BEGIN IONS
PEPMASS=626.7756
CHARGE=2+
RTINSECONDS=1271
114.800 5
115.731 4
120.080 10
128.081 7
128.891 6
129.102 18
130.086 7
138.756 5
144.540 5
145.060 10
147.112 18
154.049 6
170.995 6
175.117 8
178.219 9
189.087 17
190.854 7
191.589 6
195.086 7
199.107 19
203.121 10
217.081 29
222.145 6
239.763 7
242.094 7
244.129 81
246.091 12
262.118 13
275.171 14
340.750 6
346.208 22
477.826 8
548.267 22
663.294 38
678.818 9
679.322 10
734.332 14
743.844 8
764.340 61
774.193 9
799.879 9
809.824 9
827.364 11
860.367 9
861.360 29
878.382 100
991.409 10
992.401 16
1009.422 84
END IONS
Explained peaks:
m/z 147.112: y1 +K
m/z 275.171: y2 +Q
m/z 346.208: y3 +A
m/z 548.267: y5 +SD
m/z 663.294: y6 +D
m/z 764.340: y7 +T
m/z 878.382: y8 +N
m/z 1009.422: y9 +M
m/z 145.060: b2 +SG
m/z 244.129: b3 +V
m/z 129.102: y1-18
m/z 130.086: y1-17
m/z 860.367: y8-18
m/z 861.360: y8-17
m/z 991.409: y9-18
m/z 992.401: y9-17
m/z 189.087: TD-28 internal
m/z 217.081: TD internal
m/z 246.091: MN internal
Plausible peptides:
- SGVMNTDSDAQK (very high, 99%)
Modified residues: none
Precursor mass error: -2.8 ppm
Bonds covered: 9 of 11
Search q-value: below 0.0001
From protein: ribonucleoside-diphosphate reductase (Fjoh_0522, A5FMM1)
Position in protein: 307-318
Species: Flavobacterium johnsoniae
Measured neutral mass: 1251.537 Da
Order not shown by the fragments: S1-G2, S8-D9

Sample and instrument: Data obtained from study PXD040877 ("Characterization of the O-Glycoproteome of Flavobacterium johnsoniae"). Sample: Flavobacterium johnsoniae UW101. Experimental condition: strain: UW101; extract: SDS-PAGE gel bands, trypsin digest. Proteins were digested with trypsin. Instrument | Orbitrap Fusion Lumos.